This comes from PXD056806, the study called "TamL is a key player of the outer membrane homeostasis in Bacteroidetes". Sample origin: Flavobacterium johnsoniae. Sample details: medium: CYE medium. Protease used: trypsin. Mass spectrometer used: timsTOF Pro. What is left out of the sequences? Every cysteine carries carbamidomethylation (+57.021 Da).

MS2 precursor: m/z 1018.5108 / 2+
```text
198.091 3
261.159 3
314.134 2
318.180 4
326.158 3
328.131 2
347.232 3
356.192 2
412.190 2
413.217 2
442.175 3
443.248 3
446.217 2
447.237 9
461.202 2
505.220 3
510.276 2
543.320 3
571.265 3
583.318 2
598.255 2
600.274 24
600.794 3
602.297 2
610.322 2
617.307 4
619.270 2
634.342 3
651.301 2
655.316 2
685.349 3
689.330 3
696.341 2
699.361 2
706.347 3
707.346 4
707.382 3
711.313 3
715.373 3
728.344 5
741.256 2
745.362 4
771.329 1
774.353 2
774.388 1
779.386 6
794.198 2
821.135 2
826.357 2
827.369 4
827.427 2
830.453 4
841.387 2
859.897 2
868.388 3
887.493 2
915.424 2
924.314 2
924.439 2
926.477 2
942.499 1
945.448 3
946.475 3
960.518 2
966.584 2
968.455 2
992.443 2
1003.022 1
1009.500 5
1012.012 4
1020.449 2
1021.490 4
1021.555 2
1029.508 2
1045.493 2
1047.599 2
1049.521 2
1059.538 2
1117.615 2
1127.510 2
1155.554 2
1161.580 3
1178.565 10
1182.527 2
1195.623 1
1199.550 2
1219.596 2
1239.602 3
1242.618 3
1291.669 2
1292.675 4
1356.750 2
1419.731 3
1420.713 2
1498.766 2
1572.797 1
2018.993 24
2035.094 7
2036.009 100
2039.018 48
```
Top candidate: QNFNLQLETEITSAWNK
Confidence: high, 90%
Precursor error: +2.9 ppm
Explained intensity: 39%
Bond coverage: 7 of 16
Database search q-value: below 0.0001
Neutral mass: 2035.007 Da
Order taken from the database: Q1-L5, T9-I11, T12-A14, N16-K17
Annotation: {"2036.01": "precursor", "600.27": "b5-NH3", "1178.57": "y10", "447.24": "y3", "1009.50": "precursor-H2O^2", "728.34": "b6-NH3", "617.31": "b5", "745.36": "b6", "1419.73": "y12", "689.33": "y6-NH3", "261.16": "y2", "706.35": "y6", "1049.52": "y9", "1199.55": "b10-H2O", "1291.67": "y11"}